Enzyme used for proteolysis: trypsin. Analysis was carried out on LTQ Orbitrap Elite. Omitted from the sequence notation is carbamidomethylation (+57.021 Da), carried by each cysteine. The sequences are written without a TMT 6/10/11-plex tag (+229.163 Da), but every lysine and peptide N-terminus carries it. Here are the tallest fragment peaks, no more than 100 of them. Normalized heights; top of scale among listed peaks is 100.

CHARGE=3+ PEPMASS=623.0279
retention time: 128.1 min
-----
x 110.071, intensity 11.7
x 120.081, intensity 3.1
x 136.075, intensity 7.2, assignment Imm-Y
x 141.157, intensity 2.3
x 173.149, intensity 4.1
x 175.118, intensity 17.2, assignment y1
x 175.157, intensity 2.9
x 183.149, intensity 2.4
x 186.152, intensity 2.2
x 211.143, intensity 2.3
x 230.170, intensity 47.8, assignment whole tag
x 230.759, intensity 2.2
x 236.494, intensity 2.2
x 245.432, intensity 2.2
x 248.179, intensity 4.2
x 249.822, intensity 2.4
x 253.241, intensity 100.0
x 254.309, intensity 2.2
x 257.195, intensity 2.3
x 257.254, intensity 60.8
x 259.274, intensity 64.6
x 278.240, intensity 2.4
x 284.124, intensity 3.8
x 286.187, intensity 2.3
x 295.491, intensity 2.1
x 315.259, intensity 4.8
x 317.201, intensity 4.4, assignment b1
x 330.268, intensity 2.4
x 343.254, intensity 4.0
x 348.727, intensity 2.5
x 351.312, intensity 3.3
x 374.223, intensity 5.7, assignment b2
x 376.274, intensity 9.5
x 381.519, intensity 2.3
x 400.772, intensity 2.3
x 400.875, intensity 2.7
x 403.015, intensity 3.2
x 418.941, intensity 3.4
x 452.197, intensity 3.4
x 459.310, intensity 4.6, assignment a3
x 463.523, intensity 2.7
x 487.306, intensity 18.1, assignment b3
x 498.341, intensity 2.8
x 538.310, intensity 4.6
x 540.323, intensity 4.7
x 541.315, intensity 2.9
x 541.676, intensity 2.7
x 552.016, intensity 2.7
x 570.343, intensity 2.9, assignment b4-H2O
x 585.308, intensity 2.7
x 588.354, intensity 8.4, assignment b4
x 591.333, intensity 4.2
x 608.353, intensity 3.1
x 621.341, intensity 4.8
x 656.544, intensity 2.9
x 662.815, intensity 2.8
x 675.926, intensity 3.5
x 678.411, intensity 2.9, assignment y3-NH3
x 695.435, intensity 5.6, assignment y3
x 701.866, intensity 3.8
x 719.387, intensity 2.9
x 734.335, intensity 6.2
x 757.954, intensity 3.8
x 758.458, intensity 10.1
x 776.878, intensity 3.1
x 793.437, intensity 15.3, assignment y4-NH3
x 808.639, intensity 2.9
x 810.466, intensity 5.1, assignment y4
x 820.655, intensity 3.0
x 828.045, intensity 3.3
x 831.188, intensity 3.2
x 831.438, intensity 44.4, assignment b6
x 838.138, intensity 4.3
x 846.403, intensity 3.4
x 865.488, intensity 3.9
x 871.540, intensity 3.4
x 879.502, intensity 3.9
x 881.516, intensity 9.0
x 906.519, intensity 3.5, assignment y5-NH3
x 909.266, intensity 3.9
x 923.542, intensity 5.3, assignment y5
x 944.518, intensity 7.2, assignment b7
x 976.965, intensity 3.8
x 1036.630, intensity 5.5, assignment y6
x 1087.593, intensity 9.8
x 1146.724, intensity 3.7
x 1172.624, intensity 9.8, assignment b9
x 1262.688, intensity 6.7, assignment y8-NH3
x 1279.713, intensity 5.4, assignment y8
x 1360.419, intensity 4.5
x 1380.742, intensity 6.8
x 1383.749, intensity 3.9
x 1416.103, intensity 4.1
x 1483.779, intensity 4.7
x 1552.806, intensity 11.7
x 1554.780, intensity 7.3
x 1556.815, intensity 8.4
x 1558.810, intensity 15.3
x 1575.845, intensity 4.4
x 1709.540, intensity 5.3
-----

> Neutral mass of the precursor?
1866.062 Da, which is the difference m/z − 1.00728 multiplied by 3.

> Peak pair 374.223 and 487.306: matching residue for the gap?
Between the peaks lies a gap of 113.083, matching leucine or isoleucine (L/I), for which the residue mass is 113.084.

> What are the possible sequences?
SGLTQDLIDKYR
Estimated probability: 99%
Could also be: nothing close

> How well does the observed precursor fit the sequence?
The deviation from the calculated m/z of 623.0278 is +0.1 ppm.